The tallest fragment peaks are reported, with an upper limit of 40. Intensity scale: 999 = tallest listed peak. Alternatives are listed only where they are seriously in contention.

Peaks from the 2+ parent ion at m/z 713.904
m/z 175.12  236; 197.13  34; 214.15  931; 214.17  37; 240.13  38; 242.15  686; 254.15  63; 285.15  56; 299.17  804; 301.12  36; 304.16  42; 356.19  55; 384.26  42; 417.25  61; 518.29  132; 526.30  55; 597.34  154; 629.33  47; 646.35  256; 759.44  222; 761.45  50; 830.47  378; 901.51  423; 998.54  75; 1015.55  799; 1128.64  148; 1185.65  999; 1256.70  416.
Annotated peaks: y1 +R = 175.12 | y2 +E = 304.16 | y3 +I = 417.25 | y4 +T = 518.29 | y5 +Q = 646.35 | y6 +I = 759.44 | y7 +A = 830.47 | y8 +A = 901.51 | y9 +N = 1015.55 | y10 +L = 1128.64 | y11 +G = 1185.65 | y12 +A = 1256.70 | b2 +[Carbamidomethyl]-LA = 242.15 | b3 +G = 299.17 | b5 +LN = 526.30 | b6 +A = 597.34 | y5-NH3 = 629.33 | y9-NH3 = 998.54 | a2 = 214.15 | int(GLN) = 285.15 | int(AGLN) = 356.19
Candidate: [Carbamidomethyl]-LAGLNAAIQTIER
Posterior probability: 85%
Next best: -
Mods: carbamidomethylation on the N-terminus
Share of listed intensity explained: 96%
Observed mass: 1425.793 Da

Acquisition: Field populations of the nitrogen-fixing cyanobacterium Trichodesmium were sampled over a diel cycle in the subtropical Atlantic to follow day-night oscillations of the proteome. Colonies were collected in biological triplicate at several time points, and the study asks how photosynthesis and nitrogen fixation can occur together during the day. Recorded for this sample: organism: Trichodesmium; material: colonies of mixed morphology; setting: open ocean surface, subtropical Atlantic; extract: SDS protein extract, tryptic digest. Digestion was done with trypsin. MS/MS acquired on Q Exactive HF.